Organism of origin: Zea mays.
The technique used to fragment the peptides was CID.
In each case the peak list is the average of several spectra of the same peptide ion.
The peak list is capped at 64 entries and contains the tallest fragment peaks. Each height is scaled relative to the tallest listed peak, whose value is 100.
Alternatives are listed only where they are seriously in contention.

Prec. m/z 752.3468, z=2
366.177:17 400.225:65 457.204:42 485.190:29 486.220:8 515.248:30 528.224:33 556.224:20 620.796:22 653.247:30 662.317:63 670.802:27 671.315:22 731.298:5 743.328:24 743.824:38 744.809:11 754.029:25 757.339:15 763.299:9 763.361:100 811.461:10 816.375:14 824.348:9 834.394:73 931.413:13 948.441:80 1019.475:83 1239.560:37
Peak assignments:
400.225,y3
515.248,y4
662.317,y5
763.361,y6
834.394,y7
948.441,y8
1019.475,y9
1239.560,y11
670.802,y12²⁺
485.190,b4
556.224,b5
816.375,y7-H2O
931.413,y8-NH3
653.247,b6-NH3
824.348,b8-H2O
457.204,a4
743.328,parent-H2O²⁺
743.824,parent-NH3²⁺
671.315,y12²⁺+i
First choice: YTGYANATFDPQR [99%]
Mods: none; Intensity explained: 84%